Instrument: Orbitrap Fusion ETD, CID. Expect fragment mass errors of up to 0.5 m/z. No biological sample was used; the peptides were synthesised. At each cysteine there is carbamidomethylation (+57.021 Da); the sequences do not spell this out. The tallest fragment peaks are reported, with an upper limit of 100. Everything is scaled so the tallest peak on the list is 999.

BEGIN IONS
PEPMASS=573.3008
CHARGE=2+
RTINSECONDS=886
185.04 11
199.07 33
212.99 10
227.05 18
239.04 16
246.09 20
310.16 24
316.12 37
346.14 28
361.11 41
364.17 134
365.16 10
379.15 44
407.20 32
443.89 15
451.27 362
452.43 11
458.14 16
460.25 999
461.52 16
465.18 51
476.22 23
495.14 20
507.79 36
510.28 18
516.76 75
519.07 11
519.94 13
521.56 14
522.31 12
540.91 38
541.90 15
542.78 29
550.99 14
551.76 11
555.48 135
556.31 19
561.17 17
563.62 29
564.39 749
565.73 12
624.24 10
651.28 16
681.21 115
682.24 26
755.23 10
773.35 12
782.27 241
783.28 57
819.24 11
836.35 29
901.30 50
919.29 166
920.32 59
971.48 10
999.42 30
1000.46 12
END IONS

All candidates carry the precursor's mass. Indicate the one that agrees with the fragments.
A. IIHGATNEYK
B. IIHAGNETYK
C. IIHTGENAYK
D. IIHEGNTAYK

Candidate C. Compare the matched b and y ions: 9 for A, 9 for B, 15 for C and 9 for D.

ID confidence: 99%
Annotation: 199.07 a(2), 310.16 y(2), 346.14 b(3)-H2O, 364.17 b(3), 365.16 b(3) M+1, 451.27 y(8)-H2O^2, 460.25 y(8)^2, 465.18 b(4), 495.14 y(4), 507.79 y(9)-H2O^2, 516.76 y(9)^2, 564.39 precursor-H2O^2, 681.21 y(6), 682.24 y(6) M+1, 782.27 y(7), 783.28 y(7) M+1, 836.35 b(8), 901.30 y(8)-H2O, 919.29 y(8), 920.32 y(8) M+1, 999.42 b(9), 1000.46 b(9) M+1